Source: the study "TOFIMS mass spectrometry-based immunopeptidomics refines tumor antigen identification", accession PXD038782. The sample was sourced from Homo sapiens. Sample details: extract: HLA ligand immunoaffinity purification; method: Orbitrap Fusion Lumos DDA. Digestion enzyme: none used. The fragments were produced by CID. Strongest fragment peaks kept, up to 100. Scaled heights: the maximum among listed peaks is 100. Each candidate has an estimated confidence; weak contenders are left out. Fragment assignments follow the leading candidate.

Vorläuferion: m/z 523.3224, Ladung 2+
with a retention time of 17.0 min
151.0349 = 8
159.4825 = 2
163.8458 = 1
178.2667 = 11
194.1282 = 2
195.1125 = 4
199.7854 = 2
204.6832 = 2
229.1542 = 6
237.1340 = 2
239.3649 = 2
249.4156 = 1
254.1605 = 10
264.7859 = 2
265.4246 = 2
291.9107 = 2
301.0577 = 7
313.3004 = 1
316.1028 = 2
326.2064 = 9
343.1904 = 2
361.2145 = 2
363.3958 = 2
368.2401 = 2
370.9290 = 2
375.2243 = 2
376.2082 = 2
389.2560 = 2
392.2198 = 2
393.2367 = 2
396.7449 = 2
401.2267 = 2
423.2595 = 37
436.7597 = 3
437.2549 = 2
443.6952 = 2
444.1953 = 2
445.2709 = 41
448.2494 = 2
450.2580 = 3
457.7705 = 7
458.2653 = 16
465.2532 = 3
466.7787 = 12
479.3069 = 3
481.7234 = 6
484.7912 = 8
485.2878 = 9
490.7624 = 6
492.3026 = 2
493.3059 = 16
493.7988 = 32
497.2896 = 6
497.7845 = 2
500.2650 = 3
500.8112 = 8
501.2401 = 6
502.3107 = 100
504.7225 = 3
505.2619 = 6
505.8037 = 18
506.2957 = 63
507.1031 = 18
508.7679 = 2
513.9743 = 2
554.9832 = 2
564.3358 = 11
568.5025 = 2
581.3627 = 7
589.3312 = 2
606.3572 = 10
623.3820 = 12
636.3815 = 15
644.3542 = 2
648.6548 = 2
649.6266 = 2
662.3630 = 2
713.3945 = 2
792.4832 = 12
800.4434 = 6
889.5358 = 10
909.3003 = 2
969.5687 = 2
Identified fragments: 229.1542 is y2; 326.2064 is y3; 636.3815 is y6; 792.4832 is y7; 396.7449 is y7 2+; 889.5358 is y8; 445.2709 is y8 2+; 254.1605 is b2; 564.3358 is b5; 436.7597 is y8-NH3 2+; 237.1340 is b2-NH3; 393.2367 is b3-NH3; 450.2580 is b4-NH3
Proposed sequence: RPRGPRPLP (99%)
Modified residues: none | Precursor mass error: -0.2 ppm | Protein's organism: Homo sapiens | Order taken from the database: G4-P5, L8-P9